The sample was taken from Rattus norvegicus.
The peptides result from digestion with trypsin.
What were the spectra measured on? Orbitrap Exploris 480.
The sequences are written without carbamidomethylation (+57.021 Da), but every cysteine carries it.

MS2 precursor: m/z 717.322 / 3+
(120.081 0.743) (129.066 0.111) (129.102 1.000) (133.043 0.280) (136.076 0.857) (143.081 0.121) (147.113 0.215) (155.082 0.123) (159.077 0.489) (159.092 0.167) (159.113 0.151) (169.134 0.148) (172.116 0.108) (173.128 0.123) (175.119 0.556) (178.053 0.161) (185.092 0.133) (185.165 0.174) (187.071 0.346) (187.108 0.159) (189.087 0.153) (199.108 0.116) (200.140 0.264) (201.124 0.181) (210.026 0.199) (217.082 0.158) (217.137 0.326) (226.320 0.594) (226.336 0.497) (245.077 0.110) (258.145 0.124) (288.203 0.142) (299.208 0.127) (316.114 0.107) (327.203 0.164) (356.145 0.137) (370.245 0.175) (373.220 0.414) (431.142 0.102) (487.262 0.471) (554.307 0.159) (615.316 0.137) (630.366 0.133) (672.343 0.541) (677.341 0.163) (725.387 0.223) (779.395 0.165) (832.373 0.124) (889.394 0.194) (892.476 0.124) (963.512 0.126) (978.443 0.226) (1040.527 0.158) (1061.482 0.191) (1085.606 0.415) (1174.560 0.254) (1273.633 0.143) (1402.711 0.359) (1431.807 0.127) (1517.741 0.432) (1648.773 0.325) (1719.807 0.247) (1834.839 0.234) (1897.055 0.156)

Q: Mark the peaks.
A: a2 (159.077) | y1 (175.119) | b2 (187.071) | y2 (288.203) | b3 (316.114) | b4 (431.142) | y5 (630.366) | y10 (1085.606) | y13 (1402.711) | y14 (1517.741) | y15 (1648.773) | y16 (1719.807) | y17 (1834.839)

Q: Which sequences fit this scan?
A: DAEDAMDAMDGAVLDGRELR
Est. probability: 0.99
Close rivals: nothing close
Probably co-isolated: AKVAPEEVSEVIFGHVLTAGCGQNPTR, charge 4, m/z 717.37; its peaks: b2 (200.140) | b3 (299.208) | b4 (370.245) | y3 (373.220) | y4 (487.262) | y6 (672.343) | b7 (725.387) | y7 (832.373) | y8 (889.394) | b10 (1040.527) | y10 (1061.482) | y11 (1174.560) | y12 (1273.633)